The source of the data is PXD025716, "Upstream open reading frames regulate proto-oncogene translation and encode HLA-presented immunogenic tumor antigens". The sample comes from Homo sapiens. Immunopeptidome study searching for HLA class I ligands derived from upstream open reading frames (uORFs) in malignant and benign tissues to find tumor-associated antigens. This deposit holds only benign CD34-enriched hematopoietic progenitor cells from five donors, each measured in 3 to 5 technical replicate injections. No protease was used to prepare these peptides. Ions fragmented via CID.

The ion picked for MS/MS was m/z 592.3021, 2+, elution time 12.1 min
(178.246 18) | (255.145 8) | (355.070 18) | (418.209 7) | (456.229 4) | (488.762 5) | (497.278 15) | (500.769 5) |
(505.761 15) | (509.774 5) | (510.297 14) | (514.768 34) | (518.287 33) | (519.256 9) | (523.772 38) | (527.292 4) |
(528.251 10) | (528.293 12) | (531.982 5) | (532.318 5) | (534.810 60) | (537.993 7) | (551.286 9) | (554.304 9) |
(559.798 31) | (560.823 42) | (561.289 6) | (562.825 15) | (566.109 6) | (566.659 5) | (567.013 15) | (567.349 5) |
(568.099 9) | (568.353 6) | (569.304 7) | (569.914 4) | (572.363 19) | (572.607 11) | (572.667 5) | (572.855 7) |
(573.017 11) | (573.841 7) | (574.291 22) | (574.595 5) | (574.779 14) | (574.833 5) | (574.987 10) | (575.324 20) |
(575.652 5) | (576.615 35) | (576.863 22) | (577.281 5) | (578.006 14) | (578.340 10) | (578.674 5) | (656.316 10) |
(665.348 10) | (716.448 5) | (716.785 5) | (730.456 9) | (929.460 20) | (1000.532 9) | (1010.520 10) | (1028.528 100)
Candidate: KRNEHTYVH
Assignment confidence: 0.99
Modifications: none | Theoretical neutral mass: 1182.5894 Da | Explained intensity: 28% | Cleavages seen: 6 of 8 | Protein's organism: Homo sapiens | Precursor neutral mass: 1182.590 Da | Residues whose order the peaks leave open: R2-E4
Annotation:
1028.528 b8
514.768 b8^2
929.460 b7
505.761 b8-H2O^2
528.293 b4
665.348 b5
656.316 y5
1010.520 b8-H2O
528.251 y8^2
1000.532 a8
519.256 y4
255.145 y2
418.209 y3
456.229 b7-H2O^2